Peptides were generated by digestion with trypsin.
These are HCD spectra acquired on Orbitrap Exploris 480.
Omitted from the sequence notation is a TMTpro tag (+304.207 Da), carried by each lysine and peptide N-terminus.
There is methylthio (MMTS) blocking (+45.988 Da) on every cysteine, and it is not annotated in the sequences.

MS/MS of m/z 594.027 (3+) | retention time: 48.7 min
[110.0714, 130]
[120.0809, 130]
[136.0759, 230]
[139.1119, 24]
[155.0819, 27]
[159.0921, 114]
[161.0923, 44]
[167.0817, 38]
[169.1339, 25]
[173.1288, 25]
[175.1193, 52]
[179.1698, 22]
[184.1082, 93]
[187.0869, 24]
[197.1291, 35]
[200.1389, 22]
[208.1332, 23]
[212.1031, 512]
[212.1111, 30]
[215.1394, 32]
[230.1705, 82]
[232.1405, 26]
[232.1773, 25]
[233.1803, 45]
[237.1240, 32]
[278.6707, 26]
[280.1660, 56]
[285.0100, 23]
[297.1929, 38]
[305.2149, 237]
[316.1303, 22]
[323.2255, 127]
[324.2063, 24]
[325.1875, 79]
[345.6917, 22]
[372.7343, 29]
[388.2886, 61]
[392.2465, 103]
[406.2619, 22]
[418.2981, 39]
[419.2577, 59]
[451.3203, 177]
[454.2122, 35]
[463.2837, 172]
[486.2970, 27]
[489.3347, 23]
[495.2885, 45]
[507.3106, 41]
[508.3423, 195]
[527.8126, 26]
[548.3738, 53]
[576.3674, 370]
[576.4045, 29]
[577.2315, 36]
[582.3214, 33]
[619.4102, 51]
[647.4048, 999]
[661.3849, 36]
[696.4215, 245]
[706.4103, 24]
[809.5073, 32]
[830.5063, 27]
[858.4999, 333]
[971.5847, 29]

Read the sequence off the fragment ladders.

Precursor record: m/z 594.027 | charge 3+ | neutral mass 1779.059 Da.

y ions, from the C-terminus, starting at water plus a proton (19.018):
y1 451.3203: +432.3025 = K(+304.21)
y2 508.3423: +57.0220 = G
y4 696.4215: +188.0792 = tentatively G + M, or S + T, order unknown
y5 809.5073: +113.0858 = L/I
Subtracting the last y ion from MH+: 970.56 = a gap of unknown composition

The b series goes from the N-terminus, and its starting value is a proton (1.007):
b1 392.2465: +391.2392 = S with the terminal +304.21
b2 463.2837: +71.0372 = A
b3 576.3674: +113.0837 = L/I
b4 647.4048: +71.0374 = A
b6 858.4999: +211.0951 = tentatively N + P, order unknown
b7 971.5847: +113.0848 = L/I

The steps fix SALA[211.0951]LL[188.0792]GK, where a mass stands for residues that they leave open. Read L as L or I.

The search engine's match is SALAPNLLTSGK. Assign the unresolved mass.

The gap of 211.0951 is PN, calculated 211.096.
The gap of 188.0792 is TS, calculated 188.080.
Peptide mass: 1779.075 Da (calculated).

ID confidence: almost certain, 99%
Labelled peaks: 184.1082 is internal-PN-CO, 197.1291 is internal-LT-H2O, 212.1031 is internal-PN, 215.1394 is internal-LT, 305.2149 is whole tag, 325.1875 is internal-PNL, 392.2465 is b1, 451.3203 is y1, 463.2837 is b2, 508.3423 is y2, 548.3738 is a3, 576.3674 is b3, 619.4102 is a4, 647.4048 is b4, 696.4215 is y4, 809.5073 is y5, 830.5063 is a6, 858.4999 is b6, 971.5847 is b7